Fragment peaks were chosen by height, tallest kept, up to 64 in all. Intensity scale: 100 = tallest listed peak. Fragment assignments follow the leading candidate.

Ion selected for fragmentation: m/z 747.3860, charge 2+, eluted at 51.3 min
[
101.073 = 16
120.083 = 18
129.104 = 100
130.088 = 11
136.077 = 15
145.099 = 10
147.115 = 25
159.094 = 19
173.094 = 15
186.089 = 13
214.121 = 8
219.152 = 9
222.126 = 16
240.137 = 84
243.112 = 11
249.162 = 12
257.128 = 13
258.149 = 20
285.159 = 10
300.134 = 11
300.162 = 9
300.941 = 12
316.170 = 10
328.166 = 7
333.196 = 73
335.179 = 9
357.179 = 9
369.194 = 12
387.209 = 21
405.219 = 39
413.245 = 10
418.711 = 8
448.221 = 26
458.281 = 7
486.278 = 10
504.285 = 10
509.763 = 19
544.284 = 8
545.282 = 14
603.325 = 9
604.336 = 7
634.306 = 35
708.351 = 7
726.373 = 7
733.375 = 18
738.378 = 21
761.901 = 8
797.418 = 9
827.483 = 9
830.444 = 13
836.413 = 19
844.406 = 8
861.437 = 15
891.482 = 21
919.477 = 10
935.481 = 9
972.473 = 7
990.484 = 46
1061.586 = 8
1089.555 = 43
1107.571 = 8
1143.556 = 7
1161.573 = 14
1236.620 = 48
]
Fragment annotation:
| m/z | ion |
|---|---|
| 147.115 | y_1 +K |
| 333.196 | y_2 +W |
| 448.221 | y_3 +D |
| 634.306 | y_4 +W |
| 733.375 | y_5 +V |
| 861.437 | y_6 +Q |
| 990.484 | y_7 +E |
| 1089.555 | y_8 +V |
| 545.282 | y_8 2+ |
| 1236.620 | y_9 +F |
| 258.149 | b_2 +EK |
| 405.219 | b_3 +F |
| 504.285 | b_4 +V |
| 1161.573 | b_9 |
| 129.104 | y_1-H2O |
| 130.088 | y_1-NH3 |
| 316.170 | y_2-NH3 |
| 844.406 | y_6-NH3 |
| 972.473 | y_7-H2O |
| 240.137 | b_2-H2O |
| 387.209 | b_3-H2O |
| 486.278 | b_4-H2O |
| 1143.556 | b_9-H2O |
| 738.378 | precursor-H2O 2+ |
| 357.179 | int. VEQ |
| 101.073 | Imm-Q |
| 120.083 | Imm-F |
| 159.094 | Imm-W |
Sequences that fit: {"EKFVEQVWDWK": "99%"}
Modifications: none
Chemical formula: C72H100N16O19
Calculated monoisotopic mass: 1492.7351 Da
Precursor neutral mass: 1492.757 Da
Likely co-fragmented peptide: ATGGVHNAQVTAVNAAAFDQAVSSLRPM[+15.9949]GK/4 at m/z 746.89, with b_2 173.094, y_5 604.336, b_8 708.351, b_9 836.413, y_8 891.482, b_10 935.481, y_10 1061.586, b_12 1107.571

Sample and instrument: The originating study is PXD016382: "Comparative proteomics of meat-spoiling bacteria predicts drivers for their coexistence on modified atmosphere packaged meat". Sample details: material: bacterial cells; medium: meat simulation medium; time: exponential growth phase. For digestion, trypsin was used. How were the spectra acquired? On Q Exactive HF-X, using HCD.